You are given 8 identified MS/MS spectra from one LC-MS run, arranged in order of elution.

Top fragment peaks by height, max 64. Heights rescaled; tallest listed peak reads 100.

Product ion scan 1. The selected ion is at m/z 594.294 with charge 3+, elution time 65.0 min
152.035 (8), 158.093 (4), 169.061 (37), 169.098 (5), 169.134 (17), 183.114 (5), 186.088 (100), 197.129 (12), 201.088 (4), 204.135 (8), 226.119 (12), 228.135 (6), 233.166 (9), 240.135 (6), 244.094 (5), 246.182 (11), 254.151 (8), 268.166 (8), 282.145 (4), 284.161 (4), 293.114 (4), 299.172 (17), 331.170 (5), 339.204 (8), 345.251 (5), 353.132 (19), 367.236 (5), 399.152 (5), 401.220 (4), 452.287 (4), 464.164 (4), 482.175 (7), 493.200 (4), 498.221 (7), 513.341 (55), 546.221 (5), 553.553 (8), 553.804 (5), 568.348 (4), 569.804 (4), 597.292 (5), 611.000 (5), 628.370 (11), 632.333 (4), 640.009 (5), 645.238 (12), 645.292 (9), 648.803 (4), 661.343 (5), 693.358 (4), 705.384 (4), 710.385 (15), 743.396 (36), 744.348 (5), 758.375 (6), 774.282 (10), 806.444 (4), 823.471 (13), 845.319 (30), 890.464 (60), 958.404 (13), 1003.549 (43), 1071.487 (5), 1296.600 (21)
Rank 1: INEKPQIIAEYEC[+45.9877]GK [90%]
Assignments: 204.135 -> y2 +GK, 353.132 -> y3 +C[+45.9877], 482.175 -> y4 +E, 645.238 -> y5 +Y, 774.282 -> y6 +E, 845.319 -> y7 +A, 958.404 -> y8 +I, 1071.487 -> y9 +I, 1296.600 -> y11 +PQ, 648.803 -> y11^2+, 228.135 -> b2 +IN, 710.385 -> b6, 823.471 -> b7 +I, 464.164 -> y4-H2O, 693.358 -> b6-NH3, 806.444 -> b7-NH3, 339.204 -> internal-PQI, 452.287 -> internal-PQII
Probable second peptide in the scan: GQLFDDPAVVK (2+), giving 186.088 -> b2, 246.182 -> y2, 299.172 -> b3, 345.251 -> y3, 513.341 -> y5, 628.370 -> y6, 743.396 -> y7, 890.464 -> y8, 1003.549 -> y9

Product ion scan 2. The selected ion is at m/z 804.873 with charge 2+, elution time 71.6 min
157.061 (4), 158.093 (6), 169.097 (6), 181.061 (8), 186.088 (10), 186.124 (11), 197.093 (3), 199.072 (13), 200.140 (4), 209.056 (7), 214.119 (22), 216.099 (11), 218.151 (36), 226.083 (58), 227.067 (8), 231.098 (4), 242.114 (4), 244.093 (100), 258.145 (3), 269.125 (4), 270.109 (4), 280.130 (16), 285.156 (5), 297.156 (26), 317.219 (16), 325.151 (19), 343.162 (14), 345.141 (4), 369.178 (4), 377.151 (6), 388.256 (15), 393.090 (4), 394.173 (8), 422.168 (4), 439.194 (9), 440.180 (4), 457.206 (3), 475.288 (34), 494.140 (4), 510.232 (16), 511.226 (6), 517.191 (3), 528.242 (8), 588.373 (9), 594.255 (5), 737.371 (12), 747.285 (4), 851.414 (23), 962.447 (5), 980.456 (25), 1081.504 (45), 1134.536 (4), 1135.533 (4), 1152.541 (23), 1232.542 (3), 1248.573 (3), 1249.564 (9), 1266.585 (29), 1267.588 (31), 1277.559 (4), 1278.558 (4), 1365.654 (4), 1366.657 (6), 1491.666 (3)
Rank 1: ENVNATENC[+45.9877]ISAVAK [90%]
Assignments: 218.151 -> y2 +AK, 317.219 -> y3 +V, 388.256 -> y4 +A, 475.288 -> y5 +S, 588.373 -> y6 +I, 737.371 -> y7 +C[+45.9877], 851.414 -> y8 +N, 980.456 -> y9 +E, 1081.504 -> y10 +T, 1152.541 -> y11 +A, 1266.585 -> y12 +N, 1365.654 -> y13 +V, 244.093 -> b2 +EN, 343.162 -> b3 +V, 457.206 -> b4 +N, 528.242 -> b5 +A, 200.140 -> y2-H2O, 962.447 -> y9-H2O, 1134.536 -> y11-H2O, 1248.573 -> y12-H2O, 1249.564 -> y12-NH3, 226.083 -> b2-H2O, 227.067 -> b2-NH3, 325.151 -> b3-H2O, 439.194 -> b4-H2O, 440.180 -> b4-NH3, 510.232 -> b5-H2O, 216.099 -> a2, 158.093 -> internal-NA-CO, 186.088 -> internal-NA, 186.124 -> internal-NV-CO, 214.119 -> internal-NV, 231.098 -> internal-TE, 258.145 -> internal-SAV, 285.156 -> internal-VNA, 345.141 -> internal-TEN, 393.090 -> internal-ENC[+45.9877], 494.140 -> internal-TENC[+45.9877], 1135.533 -> y11-H2O isotope, 1267.588 -> y12 isotope, 1366.657 -> y13 isotope

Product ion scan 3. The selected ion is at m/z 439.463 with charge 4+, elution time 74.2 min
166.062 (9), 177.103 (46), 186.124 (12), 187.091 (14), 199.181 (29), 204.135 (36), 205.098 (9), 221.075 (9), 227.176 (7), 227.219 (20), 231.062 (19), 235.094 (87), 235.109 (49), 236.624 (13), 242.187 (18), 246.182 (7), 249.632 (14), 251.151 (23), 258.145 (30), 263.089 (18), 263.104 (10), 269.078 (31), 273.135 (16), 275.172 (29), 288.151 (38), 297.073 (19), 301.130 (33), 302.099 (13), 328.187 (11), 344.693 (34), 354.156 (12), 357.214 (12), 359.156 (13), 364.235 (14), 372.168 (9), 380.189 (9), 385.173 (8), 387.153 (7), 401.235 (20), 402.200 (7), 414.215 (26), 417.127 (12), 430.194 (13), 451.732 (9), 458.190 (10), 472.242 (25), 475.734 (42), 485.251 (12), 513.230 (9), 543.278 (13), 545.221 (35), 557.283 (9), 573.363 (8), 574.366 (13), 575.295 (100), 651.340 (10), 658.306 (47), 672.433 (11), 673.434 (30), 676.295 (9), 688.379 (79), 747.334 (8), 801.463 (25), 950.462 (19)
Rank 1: LKDDADFC[+45.9877]IIHYAGK [90%]
Assignments: 204.135 -> y2 +GK, 275.172 -> y3 +A, 575.295 -> y5 +HY, 288.151 -> y5^2+, 688.379 -> y6 +I, 344.693 -> y6^2+, 801.463 -> y7 +I, 401.235 -> y7^2+, 950.462 -> y8 +C[+45.9877], 475.734 -> y8^2+, 242.187 -> b2 +LK, 357.214 -> b3 +D, 472.242 -> b4 +D, 236.624 -> b4^2+, 543.278 -> b5 +A, 658.306 -> b6 +D, 186.124 -> y2-H2O, 258.145 -> y3-NH3, 199.181 -> internal-II-CO, 227.176 -> internal-II, 231.062 -> internal-DD, 235.094 -> internal-C[+45.9877]I-CO, 235.109 -> internal-YA, 251.151 -> internal-IH, 263.089 -> internal-C[+45.9877]I, 263.104 -> internal-DF, 269.078 -> internal-FC[+45.9877]-CO, 273.135 -> internal-HY-CO, 297.073 -> internal-FC[+45.9877], 301.130 -> internal-HY, 302.099 -> internal-DDA, 359.156 -> internal-KDD, 364.235 -> internal-IIH, 372.168 -> internal-HYA, 414.215 -> internal-IHY, 417.127 -> internal-DDAD, 430.194 -> internal-KDDA, 485.251 -> internal-IHYA, 513.230 -> internal-C[+45.9877]IIH

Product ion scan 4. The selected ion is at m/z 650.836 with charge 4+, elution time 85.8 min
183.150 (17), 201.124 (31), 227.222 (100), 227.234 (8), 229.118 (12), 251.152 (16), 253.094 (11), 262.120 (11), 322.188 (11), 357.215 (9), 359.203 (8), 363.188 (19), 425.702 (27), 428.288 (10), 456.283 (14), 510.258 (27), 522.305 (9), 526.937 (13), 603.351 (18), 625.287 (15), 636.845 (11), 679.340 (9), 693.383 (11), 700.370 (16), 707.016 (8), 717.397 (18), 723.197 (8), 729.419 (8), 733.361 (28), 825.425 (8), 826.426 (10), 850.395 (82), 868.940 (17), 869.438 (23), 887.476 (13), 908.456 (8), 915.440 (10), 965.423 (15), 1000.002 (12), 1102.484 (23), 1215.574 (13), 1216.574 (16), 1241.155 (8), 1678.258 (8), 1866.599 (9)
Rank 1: KVEVFNFSAIHLIHDPQDFSEK [99%]
Assignments: 363.188 -> y3 +SEK, 510.258 -> y4 +F, 625.287 -> y5 +D, 850.395 -> y7 +PQ, 425.702 -> y7^2+, 965.423 -> y8 +D, 1102.484 -> y9 +H, 1215.574 -> y10 +I, 733.361 -> y12^2+ +HL, 526.937 -> y13^3+ +I, 825.425 -> y14^2+ +A, 868.940 -> y15^2+ +S, 357.215 -> b3 +KVE, 456.283 -> b4 +V, 603.351 -> b5 +F, 717.397 -> b6 +N, 359.203 -> b6^2+, 636.845 -> b11^2+, 693.383 -> b12^2+ +L, 700.370 -> b6-NH3, 428.288 -> a4, 201.124 -> internal-VE-CO, 229.118 -> internal-VE, 251.152 -> internal-IH, 253.094 -> internal-HD, 262.120 -> internal-FN, 322.188 -> internal-AIH, 869.438 -> y15^2+ isotope, 1216.574 -> y10 isotope

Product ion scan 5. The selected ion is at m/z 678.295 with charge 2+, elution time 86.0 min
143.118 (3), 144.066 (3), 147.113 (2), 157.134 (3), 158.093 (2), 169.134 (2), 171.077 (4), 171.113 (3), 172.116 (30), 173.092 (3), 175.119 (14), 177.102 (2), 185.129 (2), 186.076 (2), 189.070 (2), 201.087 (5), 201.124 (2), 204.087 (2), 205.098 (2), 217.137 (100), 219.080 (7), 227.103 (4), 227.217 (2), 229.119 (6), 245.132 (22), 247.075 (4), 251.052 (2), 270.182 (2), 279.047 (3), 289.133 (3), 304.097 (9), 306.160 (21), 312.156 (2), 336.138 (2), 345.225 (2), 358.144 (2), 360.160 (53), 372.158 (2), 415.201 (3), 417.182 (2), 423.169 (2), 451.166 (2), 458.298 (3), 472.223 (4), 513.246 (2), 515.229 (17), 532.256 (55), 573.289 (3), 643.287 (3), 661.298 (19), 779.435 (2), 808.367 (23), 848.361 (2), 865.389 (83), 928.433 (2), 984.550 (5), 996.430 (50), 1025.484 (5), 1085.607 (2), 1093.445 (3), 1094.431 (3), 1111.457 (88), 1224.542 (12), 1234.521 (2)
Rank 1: MLDMGFEPEMR [99%]
Assignments: 175.119 -> y1 +R, 306.160 -> y2 +M, 532.256 -> y4 +PE, 661.298 -> y5 +E, 808.367 -> y6 +F, 865.389 -> y7 +G, 996.430 -> y8 +M, 1111.457 -> y9 +D, 1224.542 -> y10 +L, 245.132 -> b2 +ML, 360.160 -> b3 +D, 158.093 -> y1-NH3, 289.133 -> y2-NH3, 515.229 -> y4-NH3, 643.287 -> y5-H2O, 848.361 -> y7-NH3, 1093.445 -> y9-H2O, 1094.431 -> y9-NH3, 217.137 -> a2, 177.102 -> internal-GF-CO, 189.070 -> internal-MG, 201.124 -> internal-LD-CO, 205.098 -> internal-GF, 219.080 -> internal-DM-CO, 227.103 -> internal-EP, 229.119 -> internal-LD, 247.075 -> internal-DM, 304.097 -> internal-DMG, 336.138 -> internal-MGF, 358.144 -> internal-PEM, 417.182 -> internal-LDMG, 451.166 -> internal-DMGF

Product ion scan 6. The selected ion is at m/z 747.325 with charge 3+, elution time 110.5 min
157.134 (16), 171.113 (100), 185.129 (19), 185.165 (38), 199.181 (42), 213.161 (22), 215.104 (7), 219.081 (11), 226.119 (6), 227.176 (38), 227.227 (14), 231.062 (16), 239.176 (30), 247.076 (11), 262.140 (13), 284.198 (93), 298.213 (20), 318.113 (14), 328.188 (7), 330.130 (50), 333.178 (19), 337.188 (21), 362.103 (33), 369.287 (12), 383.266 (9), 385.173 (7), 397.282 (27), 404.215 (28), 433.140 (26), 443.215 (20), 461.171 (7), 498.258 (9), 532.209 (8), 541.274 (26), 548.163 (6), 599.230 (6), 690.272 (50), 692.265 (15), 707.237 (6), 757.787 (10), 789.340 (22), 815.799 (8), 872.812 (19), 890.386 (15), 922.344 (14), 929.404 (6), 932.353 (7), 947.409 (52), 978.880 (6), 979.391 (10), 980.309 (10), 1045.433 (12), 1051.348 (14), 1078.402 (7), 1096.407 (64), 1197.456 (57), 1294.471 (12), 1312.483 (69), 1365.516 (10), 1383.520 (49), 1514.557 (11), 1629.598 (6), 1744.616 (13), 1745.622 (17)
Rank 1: VAILVDDMADTC[+45.9877]GTVC[+45.9877]HAADK [90%]
Assignments: 262.140 -> y2 +DK, 333.178 -> y3 +A, 404.215 -> y4 +A, 541.274 -> y5 +H, 690.272 -> y6 +C[+45.9877], 789.340 -> y7 +V, 890.386 -> y8 +T, 947.409 -> y9 +G, 1096.407 -> y10 +C[+45.9877], 1197.456 -> y11 +T, 599.230 -> y11^2+, 1312.483 -> y12 +D, 1383.520 -> y13 +A, 692.265 -> y13^2+, 1514.557 -> y14 +M, 757.787 -> y14^2+, 1629.598 -> y15 +D, 1744.616 -> y16 +D, 872.812 -> y16^2+, 922.344 -> y17^2+ +V, 978.880 -> y18^2+ +L, 171.113 -> b2 +VA, 284.198 -> b3 +I, 397.282 -> b4 +L, 929.404 -> y9-H2O, 1078.402 -> y10-H2O, 1294.471 -> y12-H2O, 1365.516 -> y13-H2O, 369.287 -> a4, 157.134 -> internal-AI-CO, 185.129 -> internal-AI, 185.165 -> internal-LV-CO, 199.181 -> internal-IL-CO, 213.161 -> internal-LV, 215.104 -> internal-VD, 219.081 -> internal-DM-CO, 227.176 -> internal-IL, 231.062 -> internal-DD, 247.076 -> internal-DM, 298.213 -> internal-AIL, 318.113 -> internal-DMA, 328.188 -> internal-LVD, 330.130 -> internal-VDD, 362.103 -> internal-DDM, 433.140 -> internal-DDMA, 443.215 -> internal-LVDD, 461.171 -> internal-VDDM, 1745.622 -> y16 isotope

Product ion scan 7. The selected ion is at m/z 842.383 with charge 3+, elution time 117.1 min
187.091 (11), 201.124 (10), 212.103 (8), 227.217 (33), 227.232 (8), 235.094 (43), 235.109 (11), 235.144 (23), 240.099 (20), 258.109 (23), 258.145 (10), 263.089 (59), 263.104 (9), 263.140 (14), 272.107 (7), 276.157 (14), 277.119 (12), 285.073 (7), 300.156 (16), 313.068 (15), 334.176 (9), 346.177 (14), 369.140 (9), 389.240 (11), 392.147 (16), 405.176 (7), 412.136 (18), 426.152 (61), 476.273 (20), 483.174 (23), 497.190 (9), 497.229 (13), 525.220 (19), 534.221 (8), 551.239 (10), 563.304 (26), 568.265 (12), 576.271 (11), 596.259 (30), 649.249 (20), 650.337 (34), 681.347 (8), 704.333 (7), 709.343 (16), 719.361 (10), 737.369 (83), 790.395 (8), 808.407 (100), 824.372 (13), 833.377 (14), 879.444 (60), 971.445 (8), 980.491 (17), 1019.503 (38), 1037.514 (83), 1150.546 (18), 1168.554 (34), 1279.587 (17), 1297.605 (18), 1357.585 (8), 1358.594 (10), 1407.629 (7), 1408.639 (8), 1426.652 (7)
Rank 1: LC[+45.9877]YVALDFEQEMGTAASSSSLEK [90%]
Assignments: 276.157 -> y2 +EK, 389.240 -> y3 +L, 476.273 -> y4 +S, 563.304 -> y5 +S, 650.337 -> y6 +S, 737.369 -> y7 +S, 808.407 -> y8 +A, 879.444 -> y9 +A, 980.491 -> y10 +T, 1037.514 -> y11 +G, 1168.554 -> y12 +M, 1297.605 -> y13 +E, 263.089 -> b2 +LC[+45.9877], 426.152 -> b3 +Y, 525.220 -> b4 +V, 596.259 -> b5 +A, 709.343 -> b6 +L, 824.372 -> b7 +D, 971.445 -> b8 +F, 1357.585 -> b11 +EQE, 258.145 -> y2-H2O, 719.361 -> y7-H2O, 790.395 -> y8-H2O, 1019.503 -> y11-H2O, 1150.546 -> y12-H2O, 576.271 -> y12-NH3^2+, 1279.587 -> y13-H2O, 1408.639 -> y14-NH3, 704.333 -> y14-H2O^2+, 235.094 -> a2, 497.229 -> a4, 568.265 -> a5, 681.347 -> a6, 201.124 -> internal-SL, 235.109 -> internal-DF-CO, 235.144 -> internal-YV-CO, 240.099 -> internal-EQ-H2O, 258.109 -> internal-EQ, 263.104 -> internal-DF, 263.140 -> internal-YV, 277.119 -> internal-FE, 285.073 -> internal-C[+45.9877]Y-CO, 300.156 -> internal-ALD, 313.068 -> internal-C[+45.9877]Y, 334.176 -> internal-YVA, 392.147 -> internal-DFE, 405.176 -> internal-FEQ, 412.136 -> internal-C[+45.9877]YV, 483.174 -> internal-C[+45.9877]YVA, 534.221 -> internal-FEQE, 1358.594 -> b11 isotope

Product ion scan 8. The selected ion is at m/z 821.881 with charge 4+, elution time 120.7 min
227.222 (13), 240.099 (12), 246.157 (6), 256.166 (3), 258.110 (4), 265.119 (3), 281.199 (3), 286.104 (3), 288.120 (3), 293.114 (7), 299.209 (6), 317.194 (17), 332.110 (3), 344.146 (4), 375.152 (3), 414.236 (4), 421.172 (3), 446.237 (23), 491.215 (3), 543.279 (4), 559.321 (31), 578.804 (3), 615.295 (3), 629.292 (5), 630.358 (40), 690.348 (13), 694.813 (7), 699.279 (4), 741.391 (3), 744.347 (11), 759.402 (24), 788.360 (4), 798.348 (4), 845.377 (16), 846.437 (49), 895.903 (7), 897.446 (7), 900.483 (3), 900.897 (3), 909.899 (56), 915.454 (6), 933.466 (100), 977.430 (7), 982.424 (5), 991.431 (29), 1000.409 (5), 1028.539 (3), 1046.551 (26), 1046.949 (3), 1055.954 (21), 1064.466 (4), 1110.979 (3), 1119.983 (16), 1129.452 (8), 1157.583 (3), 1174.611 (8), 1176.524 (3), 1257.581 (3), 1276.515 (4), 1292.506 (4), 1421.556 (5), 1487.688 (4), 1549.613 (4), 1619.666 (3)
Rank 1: AKVDEFPLC[+45.9877]AHMVSDEYEQLSSEALEAAR [90%]
Assignments: 246.157 -> y2 +AR, 317.194 -> y3 +A, 446.237 -> y4 +E, 559.321 -> y5 +L, 630.358 -> y6 +A, 759.402 -> y7 +E, 846.437 -> y8 +S, 933.466 -> y9 +S, 1046.551 -> y10 +L, 1174.611 -> y11 +Q, 299.209 -> b3 +AKV, 414.236 -> b4 +D, 543.279 -> b5 +E, 690.348 -> b6 +F, 900.483 -> b8 +PL, 1257.581 -> b11 +C[+45.9877]AH, 629.292 -> b11^2+, 694.813 -> b12^2+ +M, 1487.688 -> b13 +V, 744.347 -> b13^2+, 845.377 -> b15^2+ +SD, 909.899 -> b16^2+ +E, 991.431 -> b17^2+ +Y, 1055.954 -> b18^2+ +E, 1119.983 -> b19^2+ +Q, 1176.524 -> b20^2+ +L, 741.391 -> y7-H2O, 915.454 -> y9-H2O, 1028.539 -> y10-H2O, 1157.583 -> y11-NH3, 578.804 -> y11-H2O^2+, 281.199 -> b3-H2O, 900.897 -> b16-H2O^2+, 982.424 -> b17-H2O^2+, 1046.949 -> b18-H2O^2+, 1110.979 -> b19-H2O^2+, 240.099 -> internal-EQ-H2O, 258.110 -> internal-EQ, 265.119 -> internal-EY-CO, 288.120 -> internal-SEA, 293.114 -> internal-EY, 332.110 -> internal-SDE, 344.146 -> internal-VDE, 375.152 -> internal-SSEA, 421.172 -> internal-YEQ, 491.215 -> internal-VDEF, 699.279 -> internal-PLC[+45.9877]AHM

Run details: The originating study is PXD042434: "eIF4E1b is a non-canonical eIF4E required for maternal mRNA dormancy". Sample source (organism): Danio rerio. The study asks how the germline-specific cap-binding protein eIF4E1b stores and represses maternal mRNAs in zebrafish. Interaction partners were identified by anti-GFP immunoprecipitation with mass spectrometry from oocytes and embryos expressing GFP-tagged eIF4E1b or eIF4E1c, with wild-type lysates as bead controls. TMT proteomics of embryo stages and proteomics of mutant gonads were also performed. Anti-GFP agarose immunoprecipitation from oocyte or embryo lysates, on-bead tryptic digestion; nanoLC (PepMap C18, 120 min gradient) on Orbitrap Exploris 480 or Orbitrap Eclipse with FAIMS, data-dependent acquisition. Digestion protease: trypsin. Fragmentation used: HCD.